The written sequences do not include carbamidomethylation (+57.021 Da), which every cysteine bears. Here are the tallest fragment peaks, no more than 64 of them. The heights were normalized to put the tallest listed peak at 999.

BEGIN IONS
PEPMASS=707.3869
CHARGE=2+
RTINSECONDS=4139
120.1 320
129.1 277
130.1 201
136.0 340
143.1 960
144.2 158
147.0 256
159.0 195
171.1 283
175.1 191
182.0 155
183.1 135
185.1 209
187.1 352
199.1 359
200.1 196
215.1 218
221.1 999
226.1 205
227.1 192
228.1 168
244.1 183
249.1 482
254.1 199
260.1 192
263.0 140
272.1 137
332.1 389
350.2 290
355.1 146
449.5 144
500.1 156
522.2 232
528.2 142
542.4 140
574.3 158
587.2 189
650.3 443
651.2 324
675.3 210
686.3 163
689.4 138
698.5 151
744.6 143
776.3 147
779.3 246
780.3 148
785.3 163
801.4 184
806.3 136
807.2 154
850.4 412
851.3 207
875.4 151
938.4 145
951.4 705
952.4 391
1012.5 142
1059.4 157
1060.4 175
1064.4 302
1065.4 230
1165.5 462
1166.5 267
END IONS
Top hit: TFTLTAEQYVLK
Confidence: 99%
Modifications: none; Elemental formula: C66H104N14O20; Calculated mass: 1412.7551 Da; Precursor mass error: +2.9 ppm; Intensity explained: 49%; Bond coverage: 9 of 11; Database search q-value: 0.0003; From protein: Peptidase A1 domain-containing protein (A0A913X5Z5); Location: 327-338; Order not shown by the fragments: T1-F2, Y9-V10
Fragment assignments:
imm. F 120.1
y1-H2O 129.1
imm. Y 136.0
y1 147.0
a2 221.1
b2 249.1
y2 260.1
b3-H2O 332.1
b3 350.2
y4 522.2
y5 650.3
p-H2O^2 698.5
y6 779.3
y6 isotope 780.3
y7 850.4
y7 isotope 851.3
b8-NH3 875.4
y8 951.4
y8 isotope 952.4
y9 1064.4
y9 isotope 1065.4
y10 1165.5
y10 isotope 1166.5

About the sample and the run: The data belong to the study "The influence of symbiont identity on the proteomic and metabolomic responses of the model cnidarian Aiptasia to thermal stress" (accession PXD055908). Biological source: Exaiptasia diaphana. Cleaved with trypsin. Note that the data were acquired on Orbitrap Fusion Lumos with HCD fragmentation. MS2 resolution: low (0.5 m/z tolerance).